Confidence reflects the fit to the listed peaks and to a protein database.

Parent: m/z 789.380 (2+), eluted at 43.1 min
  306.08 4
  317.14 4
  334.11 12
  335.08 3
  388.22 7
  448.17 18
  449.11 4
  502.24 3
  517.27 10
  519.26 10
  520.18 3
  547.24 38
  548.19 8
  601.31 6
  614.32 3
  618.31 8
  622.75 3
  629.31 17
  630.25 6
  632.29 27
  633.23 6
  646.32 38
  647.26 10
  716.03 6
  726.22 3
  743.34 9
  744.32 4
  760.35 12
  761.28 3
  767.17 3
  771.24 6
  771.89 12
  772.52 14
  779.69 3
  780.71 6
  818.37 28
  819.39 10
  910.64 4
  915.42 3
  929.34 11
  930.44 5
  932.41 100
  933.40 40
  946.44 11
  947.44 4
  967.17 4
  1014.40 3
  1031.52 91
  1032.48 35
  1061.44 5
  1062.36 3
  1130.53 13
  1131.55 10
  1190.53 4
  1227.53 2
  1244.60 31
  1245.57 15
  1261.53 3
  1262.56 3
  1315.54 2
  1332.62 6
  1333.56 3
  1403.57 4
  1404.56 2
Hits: {"FWNVVNWDEAAAR": "99%"}
Mods: none
Calculated monoisotopic mass: 1576.7423 Da
Matched intensity: 91%
Precursor neutral mass: 1576.745 Da
Interpreted peaks: {"306.08": "a2", "317.14": "y3", "334.11": "b2", "388.22": "y4", "448.17": "b3", "449.11": "b3+i", "517.27": "y5", "519.26": "a4", "547.24": "b4", "548.19": "b4+i", "614.32": "y6-H2O", "618.31": "a5", "622.75": "y11²⁺", "629.31": "b5-NH3", "630.25": "b5-NH3+i", "632.29": "y6", "633.23": "y6+i", "646.32": "b5", "647.26": "b5+i", "716.03": "y12²⁺", "743.34": "b6-NH3", "744.32": "b6-NH3+i", "760.35": "b6", "761.28": "b6+i", "818.37": "y7", "819.39": "y7+i", "915.42": "y8-NH3", "929.34": "b7-NH3", "930.44": "b7-NH3+i", "932.41": "y8", "933.40": "y8+i", "946.44": "b7", "947.44": "b7+i", "1014.40": "y9-NH3", "1031.52": "y9", "1032.48": "y9+i", "1061.44": "b8", "1062.36": "b8+i", "1130.53": "y10", "1131.55": "y10+i", "1190.53": "b9", "1227.53": "y11-NH3", "1244.60": "y11", "1245.57": "y11+i", "1261.53": "b10", "1262.56": "b10+i", "1315.54": "b11-NH3", "1332.62": "b11", "1333.56": "b11+i", "1403.57": "b12", "1404.56": "b12+i"}

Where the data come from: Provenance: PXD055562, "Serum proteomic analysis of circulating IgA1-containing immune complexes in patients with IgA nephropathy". Proteins were digested with trypsin. These spectra were measured on LTQ Orbitrap Velos. MS2 resolution: low (0.5 m/z tolerance).